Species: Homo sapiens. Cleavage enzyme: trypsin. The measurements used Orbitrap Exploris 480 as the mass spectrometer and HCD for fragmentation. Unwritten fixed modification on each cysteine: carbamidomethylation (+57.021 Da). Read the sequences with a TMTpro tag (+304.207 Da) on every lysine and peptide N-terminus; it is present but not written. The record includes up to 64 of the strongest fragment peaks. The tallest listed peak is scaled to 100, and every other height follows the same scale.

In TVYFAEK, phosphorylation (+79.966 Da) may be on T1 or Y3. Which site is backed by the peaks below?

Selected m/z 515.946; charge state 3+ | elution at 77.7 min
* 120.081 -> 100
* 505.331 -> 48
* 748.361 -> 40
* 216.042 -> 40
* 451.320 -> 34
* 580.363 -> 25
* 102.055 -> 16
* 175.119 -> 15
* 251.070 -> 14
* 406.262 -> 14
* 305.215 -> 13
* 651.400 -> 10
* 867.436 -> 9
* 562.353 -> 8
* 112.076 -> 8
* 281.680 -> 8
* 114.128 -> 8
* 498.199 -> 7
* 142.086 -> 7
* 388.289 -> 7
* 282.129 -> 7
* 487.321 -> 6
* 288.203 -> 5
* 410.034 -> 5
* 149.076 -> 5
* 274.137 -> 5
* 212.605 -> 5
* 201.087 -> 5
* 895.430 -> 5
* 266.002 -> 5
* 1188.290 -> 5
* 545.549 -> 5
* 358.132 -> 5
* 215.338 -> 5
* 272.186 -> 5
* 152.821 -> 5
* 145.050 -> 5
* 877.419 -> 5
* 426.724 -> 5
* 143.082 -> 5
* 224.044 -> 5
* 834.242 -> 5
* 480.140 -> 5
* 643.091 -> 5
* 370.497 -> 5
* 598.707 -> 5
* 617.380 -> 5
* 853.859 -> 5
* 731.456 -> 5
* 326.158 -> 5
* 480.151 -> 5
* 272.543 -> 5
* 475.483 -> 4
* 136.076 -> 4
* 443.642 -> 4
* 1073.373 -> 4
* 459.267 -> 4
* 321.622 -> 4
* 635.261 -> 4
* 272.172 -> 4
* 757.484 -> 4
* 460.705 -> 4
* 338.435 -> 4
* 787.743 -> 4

It sits on Y3: TVY[+79.9663]FAEK. The fragment evidence, b1 at 406.262 and b2 at 505.331, agrees with Y3 but not with T1.

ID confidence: 99%
Peak annotations: 102.055 = imm. E | 120.081 = imm. F | 136.076 = imm. Y | 201.087 = int(AE) | 216.042 = imm. Y(ph) | 281.680 = y2-H2O^2 | 305.215 = tag ion | 406.262 = b1 | 451.320 = y1 | 487.321 = b2-H2O | 505.331 = b2 | 562.353 = y2-H2O | 580.363 = y2 | 651.400 = y3 | 748.361 = b3 | 867.436 = a4 | 877.419 = b4-H2O | 895.430 = b4